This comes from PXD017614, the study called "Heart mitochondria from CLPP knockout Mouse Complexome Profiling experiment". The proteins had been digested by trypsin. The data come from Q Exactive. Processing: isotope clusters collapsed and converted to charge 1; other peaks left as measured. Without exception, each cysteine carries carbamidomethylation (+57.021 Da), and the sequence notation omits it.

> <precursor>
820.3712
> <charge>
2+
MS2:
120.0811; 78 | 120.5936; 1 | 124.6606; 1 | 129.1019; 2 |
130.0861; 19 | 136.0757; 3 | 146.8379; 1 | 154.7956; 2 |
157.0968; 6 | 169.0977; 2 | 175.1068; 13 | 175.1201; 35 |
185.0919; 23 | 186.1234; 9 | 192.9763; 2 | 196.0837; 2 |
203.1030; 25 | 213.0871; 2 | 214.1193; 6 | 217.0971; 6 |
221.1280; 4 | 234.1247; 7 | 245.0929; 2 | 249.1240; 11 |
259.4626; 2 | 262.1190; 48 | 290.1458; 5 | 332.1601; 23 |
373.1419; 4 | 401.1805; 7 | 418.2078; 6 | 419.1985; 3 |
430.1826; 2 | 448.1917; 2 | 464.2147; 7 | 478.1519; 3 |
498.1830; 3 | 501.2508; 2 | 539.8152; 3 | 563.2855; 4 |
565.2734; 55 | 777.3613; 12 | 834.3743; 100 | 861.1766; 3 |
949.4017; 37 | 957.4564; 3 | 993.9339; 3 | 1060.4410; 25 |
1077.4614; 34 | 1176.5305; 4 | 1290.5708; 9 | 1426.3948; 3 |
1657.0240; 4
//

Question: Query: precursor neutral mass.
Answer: Multiplying (m/z − 1.00728) by 2 gives a neutral mass of 1638.728 Da.

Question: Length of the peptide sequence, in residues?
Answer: It contains 14 residues.

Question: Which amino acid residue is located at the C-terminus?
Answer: Arginine, R.

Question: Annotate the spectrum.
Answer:
175.1201 y1 +R
290.1458 y2 +D
418.2078 y3 +Q
565.2734 y4 +F
777.3613 y6 +PD
834.3743 y7 +G
949.4017 y8 +D
1077.4614 y9 +Q
1176.5305 y10 +V
1290.5708 y11 +N
203.1030 b2 +TT
464.2147 b4 +FN
563.2855 b5 +V
401.1805 y3-NH3
1060.4410 y9-NH3
185.0919 b2-H2O
332.1601 b3-H2O
175.1068 a2
186.1234 int. NV-CO
213.0871 int. PD
214.1193 int. NV
221.1280 int. TF-CO
234.1247 int. FN-CO
249.1240 int. TF
262.1190 int. FN
120.0811 immonium F

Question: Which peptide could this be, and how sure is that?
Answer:
  TTFNVQDGPDFQDR	near certain, 99%

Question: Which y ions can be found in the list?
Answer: y1, y2, y3, y4, y6, y7, y8, y9, y10 and y11.

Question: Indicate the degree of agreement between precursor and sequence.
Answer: +0.3 ppm, based on a calculated m/z of 820.3710.